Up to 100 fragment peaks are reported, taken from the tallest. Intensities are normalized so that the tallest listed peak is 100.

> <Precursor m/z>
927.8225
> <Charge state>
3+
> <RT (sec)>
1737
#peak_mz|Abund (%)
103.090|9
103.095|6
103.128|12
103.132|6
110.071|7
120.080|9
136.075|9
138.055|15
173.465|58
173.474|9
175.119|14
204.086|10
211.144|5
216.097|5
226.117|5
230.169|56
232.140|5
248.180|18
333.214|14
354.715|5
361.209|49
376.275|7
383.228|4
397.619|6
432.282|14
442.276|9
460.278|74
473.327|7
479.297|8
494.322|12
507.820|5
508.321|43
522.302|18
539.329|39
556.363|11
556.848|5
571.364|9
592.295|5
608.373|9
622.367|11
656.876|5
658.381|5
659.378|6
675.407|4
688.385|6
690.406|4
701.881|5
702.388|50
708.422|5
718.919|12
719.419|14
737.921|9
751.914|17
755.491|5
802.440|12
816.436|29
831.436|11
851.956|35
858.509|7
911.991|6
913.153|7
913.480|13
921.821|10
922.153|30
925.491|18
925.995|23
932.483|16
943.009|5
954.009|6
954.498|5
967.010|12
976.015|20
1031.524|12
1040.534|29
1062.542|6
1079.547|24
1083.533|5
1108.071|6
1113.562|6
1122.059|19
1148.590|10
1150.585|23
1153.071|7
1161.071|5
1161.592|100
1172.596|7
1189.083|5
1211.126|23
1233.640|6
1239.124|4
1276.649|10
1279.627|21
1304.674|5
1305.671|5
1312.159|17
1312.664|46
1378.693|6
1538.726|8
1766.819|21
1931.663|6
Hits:
1. [TMT6plex]-MVPTK[TMT6plex]PMC[Carbamidomethyl]VEAFTEYPPLGR: 99%
Modifications: a TMT 6/10/11-plex tag on the N-terminus, a TMT 6/10/11-plex tag on K5 and carbamidomethylation on C8; Calculated monoisotopic mass: 2780.4469 Da; Precursor error: -0.5 ppm; Matched intensity: 65%; Backbone bonds with an ion: 17 of 19; Protein match: Elongation factor 1-alpha (CTHT_0012210, G0S136); Organism: Chaetomium thermophilum; Residues the ladder does not order: P3-T4, P17-L18
Marked peaks: 1161.59 y(18)++ | 460.28 b(2) | 230.17 whole tag | 702.39 y(6) | 361.21 b(1) | 508.32 b(5)++ | 539.33 y(5) | 851.96 b(11)++ | 922.15 precursor-NH3+++ | 816.44 b(10)++ | 1040.53 b(14)++ | 1079.55 y(9) | 1150.59 y(10) | 926.00 b(12)++ isotope | 1211.13 y(19)++ | 1279.63 y(11) | 1766.82 y(15) | 976.02 b(13)++ | 1122.06 b(15)++ | 925.49 b(12)++ | 522.30 y(5)-NH3 | 751.91 b(9)++ | 932.48 y(8) | 432.28 a(2) | 175.12 y(1) | 333.21 a(1) | 1031.52 b(14)-H2O++ | 967.01 b(13)-H2O++ | 831.44 y(7) | 622.37 b(7)++ | 556.36 internal PTK[TMT6plex] | 921.82 precursor-H2O+++ | 136.08 immonium Y | 120.08 immonium F | 442.28 y(4) | 1538.73 y(13) | 1153.07 y(18)-NH3++ | 1113.56 b(15)-NH3++ | 1378.69 y(12) | 1062.54 y(16)++ | 232.14 y(2) | 658.38 b(4) | 211.14 internal PL | 556.85 b(6)++

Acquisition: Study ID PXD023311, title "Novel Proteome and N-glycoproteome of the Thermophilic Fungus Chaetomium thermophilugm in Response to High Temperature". Sample organism: Thermochaetoides thermophila. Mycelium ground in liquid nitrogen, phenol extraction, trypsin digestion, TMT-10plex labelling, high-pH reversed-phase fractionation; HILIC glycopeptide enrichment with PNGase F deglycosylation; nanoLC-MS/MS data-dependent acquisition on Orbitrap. Recorded for this sample: strain: CGMCC 3.17990; material: mycelium; medium: CCM medium; time: 3 days growth; temperature: 30, 50 and 55 °C mixed in one TMT set; fraction: 10. Peptides were produced with trypsin as the protease. Fragmentation was carried out by HCD, with Q Exactive Plus as the instrument.